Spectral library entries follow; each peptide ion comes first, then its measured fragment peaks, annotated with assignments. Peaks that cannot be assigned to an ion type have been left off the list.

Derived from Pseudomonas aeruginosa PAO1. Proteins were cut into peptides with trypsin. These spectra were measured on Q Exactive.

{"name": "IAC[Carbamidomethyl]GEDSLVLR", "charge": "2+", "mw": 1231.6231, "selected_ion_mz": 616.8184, "mz_array": [157.133, 175.119, 185.128, 218.059, 288.202, 347.102, 387.271, 462.126, 500.358, 515.754, 524.757, 587.389, 702.416, 831.455, 888.476, 1031.475, 1048.506, 1119.547], "intensity_array": [33, 40, 22, 9, 20, 9, 9, 6, 9, 8, 20, 49, 32, 23, 100, 9, 66, 35], "label": ["a_2", "y_1", "b_2", "internal-C[Carbamidomethyl]G", "y_2", "internal-C[Carbamidomethyl]GE", "y_3", "internal-C[Carbamidomethyl]GED", "y_4", "y_9-H2O++", "y_9++", "y_5", "y_6", "y_7", "y_8", "y_9-NH3", "y_9", "y_10"]}
Confidence in the match: secure, 99%

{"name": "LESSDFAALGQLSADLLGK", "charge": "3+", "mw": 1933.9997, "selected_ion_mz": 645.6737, "mz_array": [157.133, 159.076, 171.112, 185.128, 186.087, 186.123, 204.134, 215.138, 219.111, 243.133, 274.103, 299.170, 317.217, 334.139, 387.186, 405.175, 430.302, 545.327, 616.365, 703.398, 750.330, 803.348, 816.481, 821.369, 984.541, 1001.555], "intensity_array": [6, 5, 5, 5, 30, 9, 65, 52, 6, 32, 37, 21, 41, 10, 37, 7, 26, 21, 34, 100, 10, 10, 52, 23, 10, 63], "label": ["internal-AL-CO", "internal-SA", "internal-LG", "internal-AL", "internal-GQ", "y_2-H2O", "y_2", "a_2", "internal-FA", "b_2", "internal-SAD", "internal-LGQ", "y_3", "internal-DFA", "internal-LSAD", "internal-DFAA", "y_4", "y_5", "y_6", "y_7", "b_7", "b_8-H2O", "y_8", "b_8", "y_10-NH3", "y_10"]}
Confidence in the match: secure, 99%

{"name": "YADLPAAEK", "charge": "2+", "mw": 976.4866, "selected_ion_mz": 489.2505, "mz_array": [169.096, 201.123, 207.112, 229.118, 235.107, 240.134, 258.145, 276.155, 326.170, 347.193, 350.134, 369.177, 397.207, 418.232, 515.281, 628.363, 743.392, 814.427], "intensity_array": [18, 21, 86, 36, 32, 27, 12, 11, 8, 25, 41, 27, 4, 8, 100, 26, 34, 26], "label": ["internal-PA", "internal-DL-CO", "a_2", "internal-DL", "b_2", "internal-PAA", "y_5++", "y_2", "internal-DLP", "y_3", "b_3", "internal-PAAE", "internal-ADLP", "y_4", "y_5", "y_6", "y_7", "y_8"]}
Confidence in the match: secure, 99%

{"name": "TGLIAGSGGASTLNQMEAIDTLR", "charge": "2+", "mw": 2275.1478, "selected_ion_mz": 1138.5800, "mz_array": [159.076, 175.119, 272.160, 288.202, 357.248, 385.243, 389.250, 428.287, 456.281, 495.292, 504.277, 617.362, 688.397, 817.438, 948.476, 1076.535, 1077.547, 1190.577, 1303.669, 1404.712, 1491.743, 1562.783, 1563.792, 1619.805, 1620.804, 1676.830, 1763.859, 1803.864, 1820.878, 1874.897, 1891.924, 1892.918], "intensity_array": [10, 21, 100, 8, 16, 17, 53, 12, 10, 9, 49, 15, 36, 20, 30, 14, 14, 43, 25, 26, 59, 10, 15, 23, 29, 45, 26, 11, 65, 8, 47, 63], "label": ["b_2", "y_1", "b_3", "y_2", "a_4", "b_4", "y_3", "a_5", "b_5", "b_6-H2O", "y_4", "y_5", "y_6", "y_7", "y_8", "y_9", "y_9 isotope", "y_10", "y_11", "y_12", "y_13", "y_14", "y_14 isotope", "y_15", "y_15 isotope", "y_16", "y_17", "y_18-NH3", "y_18", "y_19-NH3", "y_19", "y_19 isotope"]}
Confidence in the match: secure, 99%